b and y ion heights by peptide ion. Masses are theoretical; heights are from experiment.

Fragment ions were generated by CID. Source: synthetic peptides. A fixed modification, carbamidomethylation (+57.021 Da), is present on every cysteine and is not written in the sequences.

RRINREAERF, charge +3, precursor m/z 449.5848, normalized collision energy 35
166.086 53 y1
270.672 105 b4²⁺
322.187 263 y2
348.722 999 b5²⁺
404.209 263 y6²⁺
413.244 105 b6²⁺
426.294 105 b3
461.230 53 y7²⁺
513.284 421 b8²⁺
517.773 158 y8²⁺
522.267 158 y4
540.336 158 b4
591.334 105 b9²⁺
595.823 158 y9²⁺
651.310 158 y5

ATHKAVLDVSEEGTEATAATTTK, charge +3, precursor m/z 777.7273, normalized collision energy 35
248.160 32 y2
310.151 32 b3
347.193 16 y7²⁺
349.208 113 y3
382.711 16 y8²⁺
418.735 32 b8²⁺
438.246 32 b4
450.256 403 y4
468.269 129 b9²⁺
497.756 32 y10²⁺
509.283 48 b5
511.785 97 b10²⁺
521.293 354 y5
526.267 32 y11²⁺
576.306 338 b11²⁺
590.788 97 y12²⁺
592.330 483 y6
608.352 145 b6
640.828 967 b12²⁺
655.310 64 y13²⁺
669.338 370 b13²⁺
693.378 660 y7
698.826 97 y14²⁺
719.862 628 b14²⁺
721.436 338 b7
748.360 97 y15²⁺
764.415 774 y8
784.384 81 b15²⁺
805.873 32 y16²⁺
819.902 999 b16²⁺
836.462 97 b8
862.415 64 y17²⁺
870.426 725 b17²⁺
893.457 403 y9
905.945 532 b18²⁺
935.531 210 b9
941.463 919 b19²⁺
947.468 48 y19²⁺
991.987 451 b20²⁺
994.505 242 y10
1011.516 16 y20²⁺
1022.563 81 b10
1042.511 113 b21²⁺
1051.527 483 y11
1080.045 16 y21²⁺
1093.035 113 b22²⁺
1151.605 113 b11
1180.569 161 y12
1280.648 81 b12
1309.612 48 y13
1337.670 48 b13
1396.644 32 y14

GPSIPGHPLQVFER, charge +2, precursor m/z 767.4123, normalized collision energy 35
242.114 20 b3
355.198 30 b4
444.751 10 y7²⁺
451.230 30 y3
452.250 10 b5
509.272 10 b6
513.280 100 y8²⁺
550.298 30 y4
590.317 999 y10²⁺
615.835 10 b12²⁺
646.331 260 b7
646.859 120 y11²⁺
678.357 60 y5
680.356 10 b13²⁺
690.375 60 y12²⁺
738.902 40 y13²⁺
743.383 20 b8
791.441 20 y6
856.468 30 b9
888.494 539 y7
984.526 20 b10
1025.553 60 y8
1082.574 70 y9
1083.595 60 b11
1179.627 869 y10
1292.711 20 y11
1359.706 30 b13
1379.743 10 y12

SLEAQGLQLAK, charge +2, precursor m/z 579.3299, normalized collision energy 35
201.123 250 b2
218.150 110 y2
330.166 210 b3
331.234 250 y3
379.232 30 y7²⁺
401.203 230 b4
414.751 10 y8²⁺
459.293 480 y4
479.272 440 y9²⁺
529.262 270 b5
535.814 50 y10²⁺
572.377 110 y5
586.283 20 b6
629.398 999 y6
699.367 210 b7
757.457 519 y7
827.426 180 b8
828.494 809 y8
940.510 240 b9
957.536 709 y9
1011.547 500 b10

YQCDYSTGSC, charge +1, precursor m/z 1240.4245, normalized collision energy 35
424.150 10 y4
452.160 20 b3
511.182 160 y5
567.187 190 b4
674.245 370 y6
730.250 929 b5
789.272 140 y7
817.282 420 b6
918.330 759 b7
949.303 799 y8
975.351 569 b8
1062.383 999 b9
1077.361 40 y9

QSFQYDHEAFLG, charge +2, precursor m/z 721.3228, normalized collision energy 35
336.192 40 y3
363.166 30 b3
407.229 20 y4
476.214 20 y8²⁺
491.225 20 b4
518.212 10 b8²⁺
536.271 30 y5
540.243 20 y9²⁺
553.731 180 b9²⁺
613.777 110 y10²⁺
627.265 589 b10²⁺
654.288 40 b5
657.293 80 y11²⁺
673.330 70 y6
683.807 999 b11²⁺
769.315 30 b6
788.357 70 y7
906.374 30 b7
951.421 110 y8
1035.417 30 b8
1079.479 30 y9
1106.454 210 b9
1226.548 40 y10
1253.522 250 b10

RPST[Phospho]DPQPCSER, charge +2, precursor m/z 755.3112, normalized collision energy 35
254.161 320 b2
388.671 40 y6²⁺
522.207 60 b4
551.224 20 y4
603.734 30 b10²⁺
637.234 250 b5
648.277 250 y5
668.255 20 b11²⁺
677.261 30 y11²⁺
734.287 50 b6
776.336 20 y6
862.345 20 b7
873.388 999 y7
988.415 130 y8
1169.429 80 y9
1256.461 230 y10

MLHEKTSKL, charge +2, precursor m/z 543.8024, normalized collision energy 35
245.132 50 b2
260.197 30 y2
347.229 40 y3
382.191 150 b3
414.208 20 b7²⁺
421.740 759 y7²⁺
448.277 70 y4
478.282 999 y8²⁺
511.233 130 b4
576.372 100 y5
639.328 50 b5
705.414 140 y6
740.376 30 b6
827.408 20 b7
842.473 150 y7

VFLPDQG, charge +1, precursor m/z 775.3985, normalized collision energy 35
319.125 20 y3
360.228 20 b3
416.178 999 y4
529.262 280 y5
572.308 40 b5
700.366 220 b6

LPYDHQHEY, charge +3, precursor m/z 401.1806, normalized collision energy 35
182.081 20 y1
211.144 10 b2
313.650 10 b5²⁺
357.154 20 y5²⁺
446.209 40 b7²⁺
496.199 110 y7²⁺
510.730 70 b8²⁺
544.725 999 y8²⁺

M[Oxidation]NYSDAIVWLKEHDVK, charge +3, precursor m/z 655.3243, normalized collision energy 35
246.181 180 y2
262.086 100 b2
314.158 20 y5²⁺
361.208 50 y3
378.206 10 y6²⁺
425.149 140 b3
434.748 20 y7²⁺
498.267 40 y4
512.181 40 b4
527.788 80 y8²⁺
577.322 100 y9²⁺
627.208 370 b5
633.864 849 y10²⁺
669.332 140 b11²⁺
698.245 30 b6
726.896 250 y12²⁺
755.405 40 y6
770.412 999 y13²⁺
802.382 50 b13²⁺
811.329 40 b7
851.944 719 y14²⁺
859.896 749 b14²⁺
868.489 60 y7
908.965 160 y15²⁺
909.430 230 b15²⁺
910.398 70 b8
1054.568 30 y8
1096.477 20 b9
1153.636 10 y9

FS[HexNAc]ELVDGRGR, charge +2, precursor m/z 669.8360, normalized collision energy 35
232.140 40 y2
280.649 10 y5²⁺
330.183 30 y6²⁺
386.725 190 y7²⁺
445.263 999 y4
451.246 90 y8²⁺
554.269 120 b8²⁺
560.290 350 y5
582.780 10 b9²⁺
596.302 30 y9²⁺
659.358 40 y6
772.442 20 y7
779.382 10 b5
894.409 40 b6
1107.532 100 b8
1164.553 20 b9

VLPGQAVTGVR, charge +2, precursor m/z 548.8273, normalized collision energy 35
213.160 20 b2
331.209 10 y3
432.257 20 y4
442.751 999 y9²⁺
531.325 20 y5
602.362 10 y6
884.495 120 y9
922.536 10 b10